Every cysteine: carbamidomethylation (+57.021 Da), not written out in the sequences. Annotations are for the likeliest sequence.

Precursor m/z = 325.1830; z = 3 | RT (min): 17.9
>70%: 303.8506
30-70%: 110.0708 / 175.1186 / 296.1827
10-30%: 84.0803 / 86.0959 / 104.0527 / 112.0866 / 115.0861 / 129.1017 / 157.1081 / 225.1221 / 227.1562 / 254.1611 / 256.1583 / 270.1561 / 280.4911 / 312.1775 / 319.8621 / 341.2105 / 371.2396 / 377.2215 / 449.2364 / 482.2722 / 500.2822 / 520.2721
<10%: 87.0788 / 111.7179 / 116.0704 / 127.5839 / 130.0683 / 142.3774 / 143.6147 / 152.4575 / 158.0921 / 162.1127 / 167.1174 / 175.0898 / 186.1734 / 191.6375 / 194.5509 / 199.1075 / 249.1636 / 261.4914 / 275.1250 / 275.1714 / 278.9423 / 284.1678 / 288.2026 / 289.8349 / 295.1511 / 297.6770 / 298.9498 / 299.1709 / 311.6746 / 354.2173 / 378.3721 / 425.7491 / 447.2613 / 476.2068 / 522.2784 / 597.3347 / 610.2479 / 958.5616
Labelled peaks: y1 at 175.1186, y2 at 288.2026, b2++ at 157.1081, b4++ at 270.1561, y1-NH3 at 158.0921, y3-CH4SO at 371.2396, y4-CH4SO at 500.2822, y5-CH4SO at 597.3347, b2-NH3 at 296.1827, b4-NH3 at 522.2784, prec-CH4SO+++ at 303.8506, imm(L/I) at 86.0959, imm(M) at 104.0527, imm(R-NH3) at 112.0866
Peptide call: RRPEM(ox)LR (prob. 95%)
Elemental formula: C39H72N16O11S | Mass error: -1.6 ppm

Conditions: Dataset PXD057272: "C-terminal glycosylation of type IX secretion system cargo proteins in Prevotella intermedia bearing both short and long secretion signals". The biological source of the sample is Prevotella intermedia ATCC 25611 = DSM 20706. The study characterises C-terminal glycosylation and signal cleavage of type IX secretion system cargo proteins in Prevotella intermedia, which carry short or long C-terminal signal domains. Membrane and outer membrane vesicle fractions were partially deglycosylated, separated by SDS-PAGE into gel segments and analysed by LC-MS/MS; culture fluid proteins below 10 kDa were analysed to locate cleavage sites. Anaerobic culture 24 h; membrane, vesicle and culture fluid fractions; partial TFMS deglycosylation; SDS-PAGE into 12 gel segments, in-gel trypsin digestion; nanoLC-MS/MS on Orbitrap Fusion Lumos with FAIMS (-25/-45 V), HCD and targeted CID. Sample conditions: strain: ATCC 25611; medium: brain-heart infusion and tryptic soy broth with hemin, vitamin K and cysteine; time: 24 h growth. The peptides result from digestion with trypsin. Mass spectrometer: Orbitrap Fusion Lumos.